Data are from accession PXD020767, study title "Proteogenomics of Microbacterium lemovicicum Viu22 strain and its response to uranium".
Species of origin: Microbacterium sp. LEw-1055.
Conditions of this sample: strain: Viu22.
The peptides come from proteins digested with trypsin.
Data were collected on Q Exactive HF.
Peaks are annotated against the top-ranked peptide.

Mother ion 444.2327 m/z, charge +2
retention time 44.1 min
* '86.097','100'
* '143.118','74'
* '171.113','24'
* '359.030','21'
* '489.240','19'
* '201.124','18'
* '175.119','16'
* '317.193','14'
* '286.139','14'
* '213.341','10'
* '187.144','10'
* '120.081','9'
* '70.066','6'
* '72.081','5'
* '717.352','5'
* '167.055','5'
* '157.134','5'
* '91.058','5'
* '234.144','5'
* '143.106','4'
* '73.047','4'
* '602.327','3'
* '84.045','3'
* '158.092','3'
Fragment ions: imm L/I = 86.097, a2+ = 143.118, y1-NH3+ = 158.092, b2+ = 171.113, y1+ = 175.119, b3+ = 286.139, y3+ = 317.193, y5+ = 489.240, y6+ = 602.327, y7+ = 717.352
Proposed sequence: GLDIGDAAR, 99%
Modifications: none
Theoretical neutral mass: 886.4508 Da
Precursor mass error: +0.0 ppm
Explained intensity: 72%
Order not shown by the fragments: G1-L2, G5-D6